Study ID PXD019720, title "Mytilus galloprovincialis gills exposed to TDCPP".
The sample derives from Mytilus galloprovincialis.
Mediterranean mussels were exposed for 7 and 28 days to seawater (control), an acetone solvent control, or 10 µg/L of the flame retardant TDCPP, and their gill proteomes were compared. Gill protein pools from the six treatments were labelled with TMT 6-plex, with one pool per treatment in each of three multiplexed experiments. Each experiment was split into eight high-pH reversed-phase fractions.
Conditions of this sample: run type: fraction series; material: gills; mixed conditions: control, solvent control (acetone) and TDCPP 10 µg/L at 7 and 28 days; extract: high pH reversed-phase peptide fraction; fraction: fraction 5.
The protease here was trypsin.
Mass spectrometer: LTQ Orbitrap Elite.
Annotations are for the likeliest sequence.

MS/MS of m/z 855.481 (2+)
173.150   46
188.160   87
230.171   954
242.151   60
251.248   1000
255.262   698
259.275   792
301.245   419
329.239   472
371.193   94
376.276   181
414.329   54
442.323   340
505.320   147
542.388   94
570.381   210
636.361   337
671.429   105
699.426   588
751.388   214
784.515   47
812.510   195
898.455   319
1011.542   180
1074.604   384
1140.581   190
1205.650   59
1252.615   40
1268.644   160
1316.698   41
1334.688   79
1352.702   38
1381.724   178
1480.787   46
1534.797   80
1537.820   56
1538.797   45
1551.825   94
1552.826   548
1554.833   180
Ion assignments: 376.276 y1 +K(tmt); 505.320 y2 +E; 636.361 y3 +M; 751.388 y4 +D; 898.455 y5 +F; 1011.542 y6 +I; 1140.581 y7 +E; 1268.644 y8 +Q; 1381.724 y9 +L; 329.239 b1 +(tmt)-V; 442.323 b2 +L; 570.381 b3 +Q; 699.426 b4 +E; 812.510 b5 +I; 1074.604 b7 +FD; 1205.650 b8 +M; 1334.688 b9 +E; 301.245 a1; 414.329 a2; 542.388 a3; 671.429 a4; 784.515 a5; 242.151 internal-LQ; 371.193 internal-LQE; 230.171 intact tag
Rank 1: (tmt)-VLQEIFDMEK(tmt) (secure, 99%)
Monoisotopic mass: 1708.9475 Da | Explained intensity: 62% | Bond coverage: 9 of 9 | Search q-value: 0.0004 | Protein's organism: Mytilus galloprovincialis | Measured neutral mass: 1708.947 Da